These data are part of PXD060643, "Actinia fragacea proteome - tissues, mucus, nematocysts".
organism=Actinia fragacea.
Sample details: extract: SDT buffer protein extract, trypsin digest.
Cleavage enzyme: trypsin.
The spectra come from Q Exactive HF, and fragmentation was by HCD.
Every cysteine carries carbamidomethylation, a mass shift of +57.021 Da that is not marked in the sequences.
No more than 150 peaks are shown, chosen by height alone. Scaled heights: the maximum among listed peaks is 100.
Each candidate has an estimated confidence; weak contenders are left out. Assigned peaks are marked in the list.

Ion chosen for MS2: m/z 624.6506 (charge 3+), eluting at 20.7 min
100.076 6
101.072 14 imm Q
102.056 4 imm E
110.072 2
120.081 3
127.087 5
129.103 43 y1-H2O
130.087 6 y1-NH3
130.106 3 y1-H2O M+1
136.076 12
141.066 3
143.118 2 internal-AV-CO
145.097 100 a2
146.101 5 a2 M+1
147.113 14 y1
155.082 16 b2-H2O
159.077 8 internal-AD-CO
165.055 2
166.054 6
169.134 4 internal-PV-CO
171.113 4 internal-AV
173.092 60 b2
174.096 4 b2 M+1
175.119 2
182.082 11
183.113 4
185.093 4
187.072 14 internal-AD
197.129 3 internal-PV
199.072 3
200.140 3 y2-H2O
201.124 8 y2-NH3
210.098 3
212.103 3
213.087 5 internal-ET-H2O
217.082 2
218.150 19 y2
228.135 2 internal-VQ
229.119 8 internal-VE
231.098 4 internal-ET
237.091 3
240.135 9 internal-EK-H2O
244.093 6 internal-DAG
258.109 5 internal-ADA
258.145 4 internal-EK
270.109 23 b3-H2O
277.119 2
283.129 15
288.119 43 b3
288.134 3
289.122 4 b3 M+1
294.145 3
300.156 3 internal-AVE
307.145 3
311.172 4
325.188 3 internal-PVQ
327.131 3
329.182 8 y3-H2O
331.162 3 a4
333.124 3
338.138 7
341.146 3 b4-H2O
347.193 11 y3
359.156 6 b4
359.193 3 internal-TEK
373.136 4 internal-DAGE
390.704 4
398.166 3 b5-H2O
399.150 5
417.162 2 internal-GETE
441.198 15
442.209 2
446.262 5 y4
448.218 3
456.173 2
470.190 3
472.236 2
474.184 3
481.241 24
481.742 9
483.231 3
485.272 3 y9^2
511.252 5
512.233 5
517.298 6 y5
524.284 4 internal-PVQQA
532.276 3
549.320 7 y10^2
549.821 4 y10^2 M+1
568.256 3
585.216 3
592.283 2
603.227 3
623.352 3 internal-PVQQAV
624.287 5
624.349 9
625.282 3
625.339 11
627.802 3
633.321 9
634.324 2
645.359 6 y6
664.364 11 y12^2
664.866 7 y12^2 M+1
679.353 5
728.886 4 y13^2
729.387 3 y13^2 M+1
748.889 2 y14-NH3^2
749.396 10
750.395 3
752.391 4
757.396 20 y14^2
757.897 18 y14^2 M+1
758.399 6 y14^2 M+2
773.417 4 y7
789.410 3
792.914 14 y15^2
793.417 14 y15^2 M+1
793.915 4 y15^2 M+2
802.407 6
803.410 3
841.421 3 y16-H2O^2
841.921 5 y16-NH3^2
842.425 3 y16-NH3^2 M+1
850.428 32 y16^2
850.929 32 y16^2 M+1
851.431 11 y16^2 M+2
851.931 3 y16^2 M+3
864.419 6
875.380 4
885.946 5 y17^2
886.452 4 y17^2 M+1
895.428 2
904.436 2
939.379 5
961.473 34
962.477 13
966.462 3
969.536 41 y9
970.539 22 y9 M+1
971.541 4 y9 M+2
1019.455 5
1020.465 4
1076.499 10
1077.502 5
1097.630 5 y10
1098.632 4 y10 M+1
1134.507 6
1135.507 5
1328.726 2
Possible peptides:
1. TADAGETEKPVQQAVEAK | firm, 99%
Elemental formula: C78H130N22O31
Calculated monoisotopic mass: 1870.9272 Da
Precursor error: +1.5 ppm
Backbone bonds with an ion: 15 of 17
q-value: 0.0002
Source protein: Cell wall protein IFF6-like (LOC116299667, A0A6P8IAK3)
Position in protein: 420-437
Observed mass: 1870.930 Da